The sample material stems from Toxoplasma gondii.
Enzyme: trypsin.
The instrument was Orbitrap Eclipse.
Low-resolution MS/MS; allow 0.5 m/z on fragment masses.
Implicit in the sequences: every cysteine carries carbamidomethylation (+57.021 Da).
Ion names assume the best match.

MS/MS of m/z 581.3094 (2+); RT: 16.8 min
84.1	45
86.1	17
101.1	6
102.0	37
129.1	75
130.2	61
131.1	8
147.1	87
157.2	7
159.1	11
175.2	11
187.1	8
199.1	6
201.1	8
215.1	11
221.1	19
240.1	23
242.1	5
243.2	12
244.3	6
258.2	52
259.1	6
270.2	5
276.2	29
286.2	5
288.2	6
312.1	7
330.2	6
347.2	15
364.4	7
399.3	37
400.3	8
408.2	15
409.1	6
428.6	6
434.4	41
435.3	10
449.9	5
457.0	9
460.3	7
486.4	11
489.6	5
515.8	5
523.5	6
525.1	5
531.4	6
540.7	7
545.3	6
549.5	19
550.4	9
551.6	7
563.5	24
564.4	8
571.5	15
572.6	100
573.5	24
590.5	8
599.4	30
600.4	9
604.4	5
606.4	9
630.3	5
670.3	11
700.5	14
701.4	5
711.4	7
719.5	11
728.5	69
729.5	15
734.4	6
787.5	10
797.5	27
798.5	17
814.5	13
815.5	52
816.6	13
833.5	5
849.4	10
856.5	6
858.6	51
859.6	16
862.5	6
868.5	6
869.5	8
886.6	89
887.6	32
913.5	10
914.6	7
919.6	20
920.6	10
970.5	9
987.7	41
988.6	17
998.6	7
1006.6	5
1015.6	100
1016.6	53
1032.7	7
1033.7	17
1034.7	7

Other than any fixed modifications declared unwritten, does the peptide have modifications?
The answer is no.

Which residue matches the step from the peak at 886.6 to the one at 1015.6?
Peak-to-peak difference 129.0; matches glutamate (E), residue mass 129.0.

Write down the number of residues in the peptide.
10 residues long.

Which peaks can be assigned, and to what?
147.1 y1 +K, 276.2 y2 +E, 347.2 y3 +A, 434.4 y4 +S, 270.2 b2 +RL, 399.3 b3 +E, 486.4 b4 +S, 599.4 b5 +L, 728.5 b6 +E, 815.5 b7 +S, 886.6 b8 +A, 1015.6 b9 +E, 545.3 y5-H2O, 711.4 b6-NH3, 797.5 b7-H2O, 868.5 b8-H2O, 869.5 b8-NH3, 998.6 b9-NH3, 129.1 a1, 787.5 a7, 572.6 prec-H2O^2, 86.1 immonium L/I, 400.3 b3 M+1, 435.3 y4 M+1, 600.4 b5 M+1, 729.5 b6 M+1, 816.6 b7 M+1, 887.6 b8 M+1, 1016.6 b9 M+1

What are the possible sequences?
RLESLESAEK 0.99